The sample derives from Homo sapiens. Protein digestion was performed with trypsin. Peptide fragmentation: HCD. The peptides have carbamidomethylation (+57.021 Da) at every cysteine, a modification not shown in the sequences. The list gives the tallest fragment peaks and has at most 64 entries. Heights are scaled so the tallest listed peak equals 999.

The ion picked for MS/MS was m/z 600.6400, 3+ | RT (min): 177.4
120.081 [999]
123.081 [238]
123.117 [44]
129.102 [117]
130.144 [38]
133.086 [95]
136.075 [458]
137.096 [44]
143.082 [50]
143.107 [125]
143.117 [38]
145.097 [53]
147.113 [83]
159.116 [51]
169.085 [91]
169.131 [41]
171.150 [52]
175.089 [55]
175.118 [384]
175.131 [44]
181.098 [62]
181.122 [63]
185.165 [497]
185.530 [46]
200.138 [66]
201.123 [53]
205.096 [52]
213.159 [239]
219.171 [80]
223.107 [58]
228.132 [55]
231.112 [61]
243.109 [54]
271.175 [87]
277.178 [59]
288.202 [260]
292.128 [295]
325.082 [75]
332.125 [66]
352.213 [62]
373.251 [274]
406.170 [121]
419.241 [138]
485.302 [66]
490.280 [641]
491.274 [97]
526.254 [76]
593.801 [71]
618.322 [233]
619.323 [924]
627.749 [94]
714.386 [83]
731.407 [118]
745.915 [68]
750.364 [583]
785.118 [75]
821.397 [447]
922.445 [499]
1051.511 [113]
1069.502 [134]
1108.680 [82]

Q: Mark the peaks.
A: 175.118: y1 +R, 288.202: y2 +I, 419.241: y3 +M, 490.280: y4 +A, 619.323: y5 +Q[+0.9840], 750.364: y6 +M, 821.397: y7 +A, 922.445: y8 +T, 1069.502: y9 +F, 213.159: b2 +LV, 618.322: b5 +YQN, 731.407: b6 +I, 271.175: y2-NH3, 1051.511: y9-H2O, 526.254: y9-H2O(2+), 714.386: b6-NH3, 185.165: a2, 200.138: int NI-CO, 228.132: int NI, 243.109: int QN, 292.128: int YQ, 332.125: int AMQ[+0.9840], 406.170: int YQN, 120.081: immonium F, 136.075: immonium Y

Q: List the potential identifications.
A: LVYQNIFTAMQ[+0.9840]AMIR
Assignment confidence: near certain

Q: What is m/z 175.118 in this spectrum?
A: m/z 175.118 is assigned as y1, that is, the last residue (R), charge 1+.